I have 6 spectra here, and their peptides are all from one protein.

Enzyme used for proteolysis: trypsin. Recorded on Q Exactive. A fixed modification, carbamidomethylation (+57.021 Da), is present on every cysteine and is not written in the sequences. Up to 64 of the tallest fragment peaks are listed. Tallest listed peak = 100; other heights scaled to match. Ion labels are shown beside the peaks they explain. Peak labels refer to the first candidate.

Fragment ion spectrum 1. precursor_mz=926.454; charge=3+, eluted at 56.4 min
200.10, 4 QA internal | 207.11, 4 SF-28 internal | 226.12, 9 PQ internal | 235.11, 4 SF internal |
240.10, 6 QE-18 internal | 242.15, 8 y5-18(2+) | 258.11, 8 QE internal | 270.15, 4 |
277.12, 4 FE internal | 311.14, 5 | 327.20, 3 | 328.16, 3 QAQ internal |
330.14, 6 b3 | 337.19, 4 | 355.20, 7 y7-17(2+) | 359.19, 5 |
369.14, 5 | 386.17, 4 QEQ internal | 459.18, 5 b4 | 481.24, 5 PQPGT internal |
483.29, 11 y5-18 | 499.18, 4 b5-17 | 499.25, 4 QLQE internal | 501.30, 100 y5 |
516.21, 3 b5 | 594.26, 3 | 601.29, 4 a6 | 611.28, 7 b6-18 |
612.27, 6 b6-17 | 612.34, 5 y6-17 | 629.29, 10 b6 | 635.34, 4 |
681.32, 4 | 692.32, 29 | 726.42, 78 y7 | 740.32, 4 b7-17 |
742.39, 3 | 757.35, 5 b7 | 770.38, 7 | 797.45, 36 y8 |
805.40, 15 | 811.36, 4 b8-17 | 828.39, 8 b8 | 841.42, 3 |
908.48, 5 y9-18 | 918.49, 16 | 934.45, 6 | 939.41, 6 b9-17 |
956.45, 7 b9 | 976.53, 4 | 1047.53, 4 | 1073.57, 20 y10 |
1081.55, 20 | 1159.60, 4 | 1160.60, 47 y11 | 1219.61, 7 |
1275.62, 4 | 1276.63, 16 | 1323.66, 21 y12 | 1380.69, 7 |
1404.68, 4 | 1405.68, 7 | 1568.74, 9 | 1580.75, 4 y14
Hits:
- NSQEGIQAQLQEQYSFEAPQPGTVK | 0.99
Apparently also in the isolation window: GLLYEGHYILPYCPR, 2+, precursor 925.97. Ions: y5 692.32, b7 770.38, y6 805.40, y7 918.49, y8 1081.55, y10 1275.62, y11 1404.68

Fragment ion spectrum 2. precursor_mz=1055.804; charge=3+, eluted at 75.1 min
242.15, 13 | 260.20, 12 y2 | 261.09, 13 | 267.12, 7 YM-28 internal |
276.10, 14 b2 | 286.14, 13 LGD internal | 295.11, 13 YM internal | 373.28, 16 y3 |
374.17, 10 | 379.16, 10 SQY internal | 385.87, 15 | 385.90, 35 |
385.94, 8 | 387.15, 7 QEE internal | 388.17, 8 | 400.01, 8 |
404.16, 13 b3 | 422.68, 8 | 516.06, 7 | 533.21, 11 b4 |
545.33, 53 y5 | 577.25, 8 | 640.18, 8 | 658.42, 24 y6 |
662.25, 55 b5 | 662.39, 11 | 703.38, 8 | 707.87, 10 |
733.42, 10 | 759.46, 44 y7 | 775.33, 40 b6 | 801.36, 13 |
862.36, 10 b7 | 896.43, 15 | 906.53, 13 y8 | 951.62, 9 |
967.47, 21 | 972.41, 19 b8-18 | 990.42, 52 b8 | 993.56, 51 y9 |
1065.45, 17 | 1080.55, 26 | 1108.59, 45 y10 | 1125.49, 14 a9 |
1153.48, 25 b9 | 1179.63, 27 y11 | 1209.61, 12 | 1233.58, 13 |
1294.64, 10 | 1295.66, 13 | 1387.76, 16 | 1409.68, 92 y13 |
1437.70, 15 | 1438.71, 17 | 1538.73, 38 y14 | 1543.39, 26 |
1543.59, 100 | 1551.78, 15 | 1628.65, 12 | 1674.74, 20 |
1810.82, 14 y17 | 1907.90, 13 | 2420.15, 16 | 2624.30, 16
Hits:
- M[Oxidation]QQEEISQYMASGQEDDADSFTLGDLLK | 0.99

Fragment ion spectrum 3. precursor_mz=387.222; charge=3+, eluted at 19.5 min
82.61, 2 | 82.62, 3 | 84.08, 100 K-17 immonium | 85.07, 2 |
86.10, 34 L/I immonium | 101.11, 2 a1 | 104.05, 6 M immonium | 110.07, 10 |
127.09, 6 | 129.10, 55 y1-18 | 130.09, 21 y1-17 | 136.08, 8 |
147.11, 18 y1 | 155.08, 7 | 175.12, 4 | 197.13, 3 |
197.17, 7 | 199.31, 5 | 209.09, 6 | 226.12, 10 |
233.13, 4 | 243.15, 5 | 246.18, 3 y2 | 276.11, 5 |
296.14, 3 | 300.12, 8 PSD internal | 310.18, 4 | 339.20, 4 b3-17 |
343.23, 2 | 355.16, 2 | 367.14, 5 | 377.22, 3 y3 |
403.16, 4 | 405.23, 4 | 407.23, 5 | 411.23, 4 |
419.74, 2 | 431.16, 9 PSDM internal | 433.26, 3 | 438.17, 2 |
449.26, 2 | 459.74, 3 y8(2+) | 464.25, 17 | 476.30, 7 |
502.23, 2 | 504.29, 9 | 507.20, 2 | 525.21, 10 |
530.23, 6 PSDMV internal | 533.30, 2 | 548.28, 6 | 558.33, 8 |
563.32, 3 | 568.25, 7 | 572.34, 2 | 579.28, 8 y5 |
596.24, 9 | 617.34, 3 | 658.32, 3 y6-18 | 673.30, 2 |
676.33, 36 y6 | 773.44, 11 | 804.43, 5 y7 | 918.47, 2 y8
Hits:
- KINKPSDMVK | 0.98
Apparently also in the isolation window: SAHNDAVGPYK, 3+, precursor 386.86. Ions: b3 296.14, y2 310.18, y3 407.23, y4 464.25, b5 525.21, y5 563.32, b6 596.24

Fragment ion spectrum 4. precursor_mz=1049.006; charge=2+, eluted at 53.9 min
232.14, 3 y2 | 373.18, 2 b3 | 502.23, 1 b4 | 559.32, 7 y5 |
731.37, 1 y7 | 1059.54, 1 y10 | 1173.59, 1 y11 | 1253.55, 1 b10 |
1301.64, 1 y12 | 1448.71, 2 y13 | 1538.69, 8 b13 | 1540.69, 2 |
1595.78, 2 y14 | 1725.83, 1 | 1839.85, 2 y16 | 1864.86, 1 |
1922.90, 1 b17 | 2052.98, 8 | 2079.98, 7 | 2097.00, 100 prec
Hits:
- TRDEFFQNTNIGDVVEGR | 0.99

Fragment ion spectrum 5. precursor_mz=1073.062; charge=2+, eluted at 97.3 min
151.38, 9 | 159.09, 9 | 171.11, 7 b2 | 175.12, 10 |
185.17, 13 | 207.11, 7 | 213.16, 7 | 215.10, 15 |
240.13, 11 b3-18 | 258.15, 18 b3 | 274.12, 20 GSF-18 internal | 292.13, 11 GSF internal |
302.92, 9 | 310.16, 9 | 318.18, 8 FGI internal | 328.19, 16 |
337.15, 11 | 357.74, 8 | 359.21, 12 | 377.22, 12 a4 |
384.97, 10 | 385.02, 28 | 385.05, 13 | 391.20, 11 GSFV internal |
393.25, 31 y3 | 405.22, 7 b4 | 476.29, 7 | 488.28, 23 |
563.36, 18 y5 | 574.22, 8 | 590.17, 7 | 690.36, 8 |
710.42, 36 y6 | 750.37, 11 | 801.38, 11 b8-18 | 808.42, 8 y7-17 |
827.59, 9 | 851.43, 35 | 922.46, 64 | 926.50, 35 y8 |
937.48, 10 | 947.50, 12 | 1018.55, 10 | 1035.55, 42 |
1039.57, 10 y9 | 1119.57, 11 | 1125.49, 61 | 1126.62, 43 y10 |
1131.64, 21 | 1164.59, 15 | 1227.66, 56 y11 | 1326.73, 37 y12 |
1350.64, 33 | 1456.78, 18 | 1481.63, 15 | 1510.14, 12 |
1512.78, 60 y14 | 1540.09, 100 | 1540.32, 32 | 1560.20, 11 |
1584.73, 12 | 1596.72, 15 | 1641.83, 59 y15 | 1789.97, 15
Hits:
- IGSFVEGEVTSITDFGIFVK | 0.99

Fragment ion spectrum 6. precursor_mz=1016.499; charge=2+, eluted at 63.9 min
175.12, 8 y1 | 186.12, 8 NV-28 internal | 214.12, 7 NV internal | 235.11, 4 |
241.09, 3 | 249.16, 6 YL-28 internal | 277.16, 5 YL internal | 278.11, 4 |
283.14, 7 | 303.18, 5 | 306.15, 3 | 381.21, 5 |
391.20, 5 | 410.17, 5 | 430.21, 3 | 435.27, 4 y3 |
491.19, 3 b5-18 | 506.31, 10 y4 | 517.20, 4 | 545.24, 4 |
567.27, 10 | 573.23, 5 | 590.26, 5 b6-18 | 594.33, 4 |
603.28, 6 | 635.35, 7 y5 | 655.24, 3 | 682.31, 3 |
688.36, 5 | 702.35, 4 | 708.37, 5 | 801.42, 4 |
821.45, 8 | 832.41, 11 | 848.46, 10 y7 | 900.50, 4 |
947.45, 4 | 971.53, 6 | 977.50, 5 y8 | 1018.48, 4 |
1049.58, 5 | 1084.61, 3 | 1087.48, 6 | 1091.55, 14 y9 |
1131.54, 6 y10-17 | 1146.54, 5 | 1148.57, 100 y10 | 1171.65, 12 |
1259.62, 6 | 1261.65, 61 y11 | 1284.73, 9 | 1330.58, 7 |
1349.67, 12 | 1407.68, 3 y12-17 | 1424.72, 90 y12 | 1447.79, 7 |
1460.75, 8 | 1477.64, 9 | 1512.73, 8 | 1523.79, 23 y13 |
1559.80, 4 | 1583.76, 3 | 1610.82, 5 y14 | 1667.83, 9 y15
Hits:
- YSNGSVYLGNENVEAFLR | 0.90
Apparently also in the isolation window: LQESQYISLAVVVGQDQR, 2+, precursor 1017.04. Ions: y2 303.18, y5 603.28, y6 702.35, y7 801.42, y8 900.50, y9 971.53, y10 1084.61, y11 1171.65, y12 1284.73, y13 1447.79

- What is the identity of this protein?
  Cytidylate kinase (rpsA, A0A0B7GP67, Treponema phagedenis).

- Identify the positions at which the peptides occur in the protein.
  YSNGSVYLGNENVEAFLR (80-97), NSQEGIQAQLQEQYSFEAPQPGTVK (241-265), TRDEFFQNTNIGDVVEGR (423-440), KINKPSDMVK (556-565), IGSFVEGEVTSITDFGIFVK (692-711), MQQEEISQYMASGQEDDADSFTLGDLLK (771-798).

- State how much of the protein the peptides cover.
  15% (119 of 803 residues).